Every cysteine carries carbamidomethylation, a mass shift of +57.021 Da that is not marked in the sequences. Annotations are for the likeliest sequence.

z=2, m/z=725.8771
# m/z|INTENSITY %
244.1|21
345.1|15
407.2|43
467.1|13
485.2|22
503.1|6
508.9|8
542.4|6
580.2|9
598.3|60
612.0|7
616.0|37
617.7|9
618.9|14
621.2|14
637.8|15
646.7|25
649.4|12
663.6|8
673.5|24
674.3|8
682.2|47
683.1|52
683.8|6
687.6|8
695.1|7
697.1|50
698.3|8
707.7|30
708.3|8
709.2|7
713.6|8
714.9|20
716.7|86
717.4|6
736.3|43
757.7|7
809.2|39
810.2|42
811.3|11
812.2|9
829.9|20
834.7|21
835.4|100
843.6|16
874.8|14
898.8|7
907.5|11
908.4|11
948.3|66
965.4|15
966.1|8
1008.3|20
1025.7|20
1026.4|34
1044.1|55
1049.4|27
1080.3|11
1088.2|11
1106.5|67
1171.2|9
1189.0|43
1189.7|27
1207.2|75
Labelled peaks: 244.1 is y2; 407.2 is y3; 621.2 is y5; 736.3 is y6; 835.4 is y7; 948.3 is y8; 1049.4 is y9; 1106.5 is y10; 646.7 is y12^2; 345.1 is b4; 616.0 is b7; 485.2 is b6-18; 697.1 is b8-18; 1026.4 is b11-18; 716.7 is prec-18^2
Best hit: ASGEGTIVDTIYPK (prob. 99%)
Modifications: none
Formula: C64H103N15O23
Monoisotopic mass: 1449.7351 Da
Precursor error: +3.1 ppm
Share of listed intensity explained: 42%
Protein's organism: Trichococcus patagoniensis
Residues the ladder does not order: A1-S2, G3-E4, T10-I11, P13-K14

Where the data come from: Species of origin: Trichococcus patagoniensis. Protease used: trypsin. Acquired on LTQ Orbitrap with CID. Fragment m/z values are accurate only to about 0.5.